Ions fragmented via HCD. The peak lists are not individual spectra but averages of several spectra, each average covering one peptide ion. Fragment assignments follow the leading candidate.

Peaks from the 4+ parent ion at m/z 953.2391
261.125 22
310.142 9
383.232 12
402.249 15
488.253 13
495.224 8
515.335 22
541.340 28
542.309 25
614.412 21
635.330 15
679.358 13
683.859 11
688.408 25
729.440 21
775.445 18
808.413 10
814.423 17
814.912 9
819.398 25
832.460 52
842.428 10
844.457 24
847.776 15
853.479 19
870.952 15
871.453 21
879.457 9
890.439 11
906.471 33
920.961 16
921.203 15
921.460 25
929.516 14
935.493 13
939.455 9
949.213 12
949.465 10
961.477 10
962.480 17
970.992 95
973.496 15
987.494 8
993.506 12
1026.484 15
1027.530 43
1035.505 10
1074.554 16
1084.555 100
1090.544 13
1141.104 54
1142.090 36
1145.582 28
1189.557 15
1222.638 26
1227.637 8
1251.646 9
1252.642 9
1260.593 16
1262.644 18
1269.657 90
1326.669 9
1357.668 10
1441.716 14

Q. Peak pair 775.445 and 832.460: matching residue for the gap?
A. It works out to 57.015, which fits glycine (G) (residue mass 57.021).

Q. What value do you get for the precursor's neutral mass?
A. 3808.927 Da, the result of (m/z minus 1.00728) times 4.

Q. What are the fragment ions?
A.
1084.555 → y20^2
970.992 → y18^2
1269.657 → b12
1141.104 → y21^2
832.460 → b8
1027.530 → y19^2
906.471 → y17^2
541.340 → b5
1145.582 → y11
1222.638 → y22^2
688.408 → b6
844.457 → y8
261.125 → PY internal
515.335 → y5
871.453 → y16^2 M+1
729.440 → y7
614.412 → y6
1262.644 → y23-NH3^2
775.445 → b7
962.480 → y18-NH3^2
814.423 → y15^2
1260.593 → y12
1074.554 → y10
402.249 → y4
847.776 → y23^3
973.496 → y9
870.952 → y16^2
635.330 → b12^2
929.516 → b9
488.253 → PYLN internal
935.493 → b17^2
1090.544 → y30^3
993.506 → y27^3
683.859 → b13^2
1357.668 → y13
1252.642 → b12-NH3
310.142 → PPD internal
1251.646 → b12-H2O
1326.669 → y24-NH3^2
814.912 → y15^2 M+1

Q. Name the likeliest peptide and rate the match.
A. KGELLFSGPPDQPYLNIEAIRNPDATEDDVIAGVR
Reliability: near certain, 99%
Other possibilities: none close

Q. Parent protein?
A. Translocation and assembly module subunit TamB (tamB, P39321), residues 1086 to 1120.

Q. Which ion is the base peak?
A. The ion observed at m/z 1084.555 is y20^2. It represents the last 20 residues (NIEAIRNPDATEDDVIAGVR), charge 2+.